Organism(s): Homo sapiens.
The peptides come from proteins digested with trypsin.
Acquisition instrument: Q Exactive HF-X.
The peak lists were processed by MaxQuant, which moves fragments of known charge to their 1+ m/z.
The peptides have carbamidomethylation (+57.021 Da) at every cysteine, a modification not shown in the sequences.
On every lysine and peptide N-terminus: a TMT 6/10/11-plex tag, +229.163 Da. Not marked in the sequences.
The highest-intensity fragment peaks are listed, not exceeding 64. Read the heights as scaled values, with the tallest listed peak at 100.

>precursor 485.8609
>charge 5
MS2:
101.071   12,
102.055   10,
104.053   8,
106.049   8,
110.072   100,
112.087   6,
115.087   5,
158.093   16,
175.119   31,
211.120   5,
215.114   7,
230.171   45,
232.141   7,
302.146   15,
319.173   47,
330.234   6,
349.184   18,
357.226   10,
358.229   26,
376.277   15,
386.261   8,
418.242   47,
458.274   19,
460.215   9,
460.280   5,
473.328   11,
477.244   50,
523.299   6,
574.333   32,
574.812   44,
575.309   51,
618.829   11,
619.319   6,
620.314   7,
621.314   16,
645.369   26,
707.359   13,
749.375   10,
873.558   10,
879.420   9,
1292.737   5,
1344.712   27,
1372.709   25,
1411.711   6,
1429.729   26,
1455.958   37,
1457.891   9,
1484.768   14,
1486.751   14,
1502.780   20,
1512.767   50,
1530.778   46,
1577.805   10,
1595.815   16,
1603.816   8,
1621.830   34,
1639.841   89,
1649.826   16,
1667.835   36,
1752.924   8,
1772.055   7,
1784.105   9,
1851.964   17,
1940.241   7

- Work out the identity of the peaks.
  101.071 = immonium Q, 110.072 = immonium H, 112.087 = immonium R-NH3, 158.093 = y1-NH3, 175.119 = y1, 215.114 = y2-NH3, 230.171 = whole tag, 232.141 = y2, 302.146 = y3-NH3, 319.173 = y3, 330.234 = a1, 358.229 = b1, 418.242 = y4, 477.244 = b9³⁺, 574.333 = y6, 574.812 = b6²⁺, 575.309 = b6²⁺ isotope, 645.369 = y7, 873.558 = b4, 1344.712 = a8, 1372.709 = b8, 1411.711 = b9-H2O, 1429.729 = b9, 1502.780 = a10, 1512.767 = b10-H2O, 1530.778 = b10, 1639.841 = a11, 1649.826 = b11-H2O, 1667.835 = b11, 1851.964 = b13

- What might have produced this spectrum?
  QASKCDSHGTHLAGVVSGR - very high, 99%

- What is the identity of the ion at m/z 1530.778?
  mz=1530.778; ion=b10; description=the first 10 residues (QASKCDSHGT), charge 1+